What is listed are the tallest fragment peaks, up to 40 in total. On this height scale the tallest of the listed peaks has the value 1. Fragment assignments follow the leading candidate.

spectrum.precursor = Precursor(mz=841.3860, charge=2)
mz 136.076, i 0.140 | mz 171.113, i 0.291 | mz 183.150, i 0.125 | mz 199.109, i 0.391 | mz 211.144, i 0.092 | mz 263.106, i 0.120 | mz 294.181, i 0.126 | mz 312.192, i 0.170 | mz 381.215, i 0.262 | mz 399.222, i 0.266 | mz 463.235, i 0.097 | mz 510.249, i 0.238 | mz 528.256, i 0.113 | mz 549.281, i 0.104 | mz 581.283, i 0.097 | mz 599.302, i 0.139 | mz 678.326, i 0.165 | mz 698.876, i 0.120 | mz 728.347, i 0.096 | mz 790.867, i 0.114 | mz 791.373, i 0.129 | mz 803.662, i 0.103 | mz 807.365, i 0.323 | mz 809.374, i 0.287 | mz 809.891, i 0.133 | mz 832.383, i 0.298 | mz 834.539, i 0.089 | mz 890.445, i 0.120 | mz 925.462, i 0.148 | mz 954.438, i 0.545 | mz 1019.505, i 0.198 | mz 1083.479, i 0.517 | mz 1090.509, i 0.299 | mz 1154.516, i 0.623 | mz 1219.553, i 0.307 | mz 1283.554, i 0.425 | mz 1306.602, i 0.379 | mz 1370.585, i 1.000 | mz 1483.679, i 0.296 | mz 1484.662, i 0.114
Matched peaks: y4 (549.281) | y5 +E (678.326) | y6 +E (807.365) | y7 +F (954.438) | y8 +E (1083.479) | y9 +A (1154.516) | y10 +E (1283.554) | y11 +S (1370.585) | y12 +L (1483.679) | y13 2+ +P (790.867) | b2 +TP (199.109) | b3 +L (312.192) | b4 +S (399.222) | b6 +EA (599.302) | b7 +E (728.347) | y10-CH4SO (1219.553) | b3-H2O (294.181) | b4-H2O (381.215) | b5-H2O (510.249) | b6-H2O (581.283) | a2 (171.113) | precursor-H2O 2+ (832.383) | internal-PL-CO (183.150) | internal-PL (211.144) | y13 2+ isotope (791.373)
Proposed peptide: TPLSEAEFEEIM[+15.9949]NR
Confidence: 90%
Alternatives: none
Elemental formula: C71H112N18O27S | Explained intensity: 74% | Backbone bonds with an ion: 10 of 13

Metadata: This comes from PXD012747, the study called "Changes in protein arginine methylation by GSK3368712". organism=Homo sapiens. The study asks how inhibiting Type I protein arginine methyltransferases with GSK3368712 changes arginine methylation in cancer cell lines. Cells were treated with DMSO, GSK3368712, the PRMT5 inhibitor GSK3203591 or both for 4 days. Methylated peptides were enriched with antibodies against monomethyl, asymmetric dimethyl and symmetric dimethyl arginine. Digested with trypsin. MS/MS fragmentation: HCD.